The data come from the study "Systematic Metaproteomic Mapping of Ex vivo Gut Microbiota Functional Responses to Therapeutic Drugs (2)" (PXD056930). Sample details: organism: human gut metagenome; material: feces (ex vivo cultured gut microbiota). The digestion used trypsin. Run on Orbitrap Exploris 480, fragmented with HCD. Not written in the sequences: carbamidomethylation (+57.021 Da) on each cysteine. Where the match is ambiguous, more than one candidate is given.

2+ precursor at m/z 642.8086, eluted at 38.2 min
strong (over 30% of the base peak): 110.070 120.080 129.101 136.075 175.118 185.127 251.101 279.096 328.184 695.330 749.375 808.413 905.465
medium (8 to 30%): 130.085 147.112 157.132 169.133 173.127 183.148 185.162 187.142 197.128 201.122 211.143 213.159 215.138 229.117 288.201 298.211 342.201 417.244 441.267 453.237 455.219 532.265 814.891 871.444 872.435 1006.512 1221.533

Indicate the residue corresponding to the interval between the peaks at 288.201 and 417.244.
The difference is 129.043, which corresponds to glutamate (E), residue mass 129.043.

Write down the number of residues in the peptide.
It has 10 residues.

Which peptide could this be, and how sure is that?
DYTPLYDELR
Posterior probability: 0.99
Close rivals: none close

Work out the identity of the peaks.
y1+ (175.118), y2+ (288.201), y3+ (417.244), y4+ (532.265), y5+ (695.330), y6+ (808.413), y7+ (905.465), y7++ (453.237), y8+ (1006.512), b2+ (279.096), a2+ (251.101), int PL-CO (183.148), int PL (211.143), imm(Y) (136.075)

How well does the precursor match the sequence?
Taking 642.8090 as the calculated m/z, the error equals -0.6 ppm.

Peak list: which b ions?
b2.